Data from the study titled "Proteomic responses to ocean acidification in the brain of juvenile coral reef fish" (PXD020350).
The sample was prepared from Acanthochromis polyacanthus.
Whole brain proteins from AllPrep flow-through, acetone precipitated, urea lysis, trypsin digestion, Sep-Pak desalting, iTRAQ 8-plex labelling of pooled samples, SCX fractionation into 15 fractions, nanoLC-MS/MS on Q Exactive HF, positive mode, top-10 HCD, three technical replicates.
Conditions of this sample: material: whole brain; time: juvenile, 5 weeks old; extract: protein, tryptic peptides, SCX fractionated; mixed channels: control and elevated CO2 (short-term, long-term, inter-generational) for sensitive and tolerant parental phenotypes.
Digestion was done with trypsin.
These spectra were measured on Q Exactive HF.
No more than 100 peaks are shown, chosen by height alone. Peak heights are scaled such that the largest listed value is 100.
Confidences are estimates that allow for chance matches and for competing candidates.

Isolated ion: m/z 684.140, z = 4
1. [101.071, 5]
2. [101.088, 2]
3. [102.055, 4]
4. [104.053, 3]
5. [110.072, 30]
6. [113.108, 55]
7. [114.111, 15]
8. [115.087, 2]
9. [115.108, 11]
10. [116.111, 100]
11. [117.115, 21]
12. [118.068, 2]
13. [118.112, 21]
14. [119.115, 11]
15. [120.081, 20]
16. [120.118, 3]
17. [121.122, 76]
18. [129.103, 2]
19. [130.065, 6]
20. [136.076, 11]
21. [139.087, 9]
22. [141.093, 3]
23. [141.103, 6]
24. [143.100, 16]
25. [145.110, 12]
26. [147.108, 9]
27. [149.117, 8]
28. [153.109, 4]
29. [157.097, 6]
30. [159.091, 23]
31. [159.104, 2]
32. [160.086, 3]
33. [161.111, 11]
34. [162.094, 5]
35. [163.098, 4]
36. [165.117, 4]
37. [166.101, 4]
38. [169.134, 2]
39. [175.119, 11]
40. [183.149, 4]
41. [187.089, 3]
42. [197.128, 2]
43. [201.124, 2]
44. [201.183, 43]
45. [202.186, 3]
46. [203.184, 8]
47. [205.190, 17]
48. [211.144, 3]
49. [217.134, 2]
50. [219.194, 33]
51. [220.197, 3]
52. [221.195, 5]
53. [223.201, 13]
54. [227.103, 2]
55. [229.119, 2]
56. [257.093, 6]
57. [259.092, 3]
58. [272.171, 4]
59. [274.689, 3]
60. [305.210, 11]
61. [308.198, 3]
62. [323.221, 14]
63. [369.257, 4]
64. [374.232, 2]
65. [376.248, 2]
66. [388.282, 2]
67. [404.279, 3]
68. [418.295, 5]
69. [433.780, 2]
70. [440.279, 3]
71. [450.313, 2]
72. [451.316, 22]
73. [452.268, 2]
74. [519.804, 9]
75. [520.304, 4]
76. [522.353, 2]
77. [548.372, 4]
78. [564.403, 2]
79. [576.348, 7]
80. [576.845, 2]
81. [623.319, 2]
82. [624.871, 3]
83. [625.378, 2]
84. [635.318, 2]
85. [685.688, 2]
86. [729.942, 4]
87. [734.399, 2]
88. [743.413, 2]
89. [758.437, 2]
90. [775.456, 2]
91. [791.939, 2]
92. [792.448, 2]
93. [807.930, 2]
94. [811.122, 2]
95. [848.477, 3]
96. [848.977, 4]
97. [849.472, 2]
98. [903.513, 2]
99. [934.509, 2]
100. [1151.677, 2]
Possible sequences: {"(+304.21)-K(+304.21)EGDLPPLWWQFVTRPR": 0.99}
PTMs: an iTRAQ 8-plex tag on the N-terminus and an iTRAQ 8-plex tag on K1
Calculated monoisotopic mass: 2732.5376 Da
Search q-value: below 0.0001
Organism: Acanthochromis polyacanthus
Measured neutral mass: 2732.531 Da
Residues the ladder does not order: G3-D4, P7-L8, F12-R15
Explained peaks: {"101.071": "imm Q", "102.055": "imm E", "113.108": "reporter ion", "114.111": "reporter ion", "115.108": "reporter ion", "116.111": "reporter ion", "117.115": "reporter ion", "118.112": "reporter ion", "119.115": "reporter ion", "120.118": "reporter ion", "121.122": "reporter ion", "159.091": "imm W", "175.119": "y1", "272.171": "y2", "305.210": "intact tag", "369.257": "b1++", "433.780": "b2++", "452.268": "y7++", "519.804": "b4++", "520.304": "b4++ isotope", "576.348": "b5++", "576.845": "b5++ isotope", "624.871": "b6++", "625.378": "b6++ isotope", "729.942": "b8++", "734.399": "y11-H2O++", "743.413": "y11++", "758.437": "y6-NH3", "775.456": "y6", "791.939": "y12++", "792.448": "y12++ isotope", "848.477": "y13++", "848.977": "y13++ isotope", "849.472": "y13++ 2nd isotope", "903.513": "y7", "934.509": "y15++", "1151.677": "b5"}